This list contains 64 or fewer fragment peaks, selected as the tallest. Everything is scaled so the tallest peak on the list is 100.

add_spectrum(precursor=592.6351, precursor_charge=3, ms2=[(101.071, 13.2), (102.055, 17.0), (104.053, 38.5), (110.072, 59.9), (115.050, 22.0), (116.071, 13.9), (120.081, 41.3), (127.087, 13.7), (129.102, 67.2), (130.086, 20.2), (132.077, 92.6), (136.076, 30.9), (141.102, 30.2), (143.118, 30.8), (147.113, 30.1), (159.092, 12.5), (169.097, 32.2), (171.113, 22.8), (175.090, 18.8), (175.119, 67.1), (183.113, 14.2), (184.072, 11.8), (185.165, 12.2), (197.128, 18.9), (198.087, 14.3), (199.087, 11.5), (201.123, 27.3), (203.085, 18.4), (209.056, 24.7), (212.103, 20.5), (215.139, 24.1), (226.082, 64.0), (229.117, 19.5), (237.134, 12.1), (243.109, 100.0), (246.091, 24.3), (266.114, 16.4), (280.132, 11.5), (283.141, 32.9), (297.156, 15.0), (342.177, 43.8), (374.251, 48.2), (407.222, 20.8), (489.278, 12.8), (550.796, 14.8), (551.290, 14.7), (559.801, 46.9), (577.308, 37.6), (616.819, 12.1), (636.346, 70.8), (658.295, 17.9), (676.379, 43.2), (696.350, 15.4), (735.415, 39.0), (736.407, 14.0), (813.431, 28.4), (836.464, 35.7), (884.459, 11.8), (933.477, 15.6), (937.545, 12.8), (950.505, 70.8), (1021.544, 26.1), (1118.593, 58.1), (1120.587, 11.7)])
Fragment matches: [(175.119, "y1 +R"), (374.251, "y3 +AK"), (489.278, "y4 +D"), (636.346, "y5 +F"), (735.415, "y6 +V"), (836.464, "y7 +T"), (950.505, "y8 +N"), (1021.544, "y9 +A"), (1118.593, "y10 +P"), (559.801, "y10++"), (616.819, "y11++ +N"), (243.109, "b2 +NQ"), (342.177, "b3 +V"), (658.295, "b6 +AMN"), (933.477, "y8-NH3"), (550.796, "y10-H2O++"), (551.290, "y10-NH3++"), (226.082, "b2-NH3"), (141.102, "int. PA-CO"), (143.118, "int. VA-CO"), (169.097, "int. PA"), (171.113, "int. VA"), (175.090, "int. AM-CO"), (183.113, "int. TV-H2O"), (201.123, "int. TV"), (203.085, "int. AM"), (212.103, "int. NP"), (246.091, "int. MN"), (283.141, "int. NPA"), (101.071, "imm Q"), (104.053, "imm M"), (120.081, "imm F")]
Ranking:
- NQVAMNPANTVFDAKR, 0.99
Modified residues: none; Theoretical neutral mass: 1774.8785 Da; Share of listed intensity explained: 59%; Source protein: Heat shock 70 kDa protein (hsps-1, Q01233); Protein positions: 55-70; Observed mass: 1774.883 Da; Order not shown by the fragments: N1-Q2, A4-M5, A14-K15

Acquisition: Sample: Neurospora crassa. Recorded for this sample: strain: FGSC 2489; genotype: wild type; medium: Vogel's salts, pre-grown on 2% sucrose; treatment: glucomannodextrins; dose: 2 mM; time: 2 minute. Digestion was done with trypsin. The peptides were measured on Q Exactive.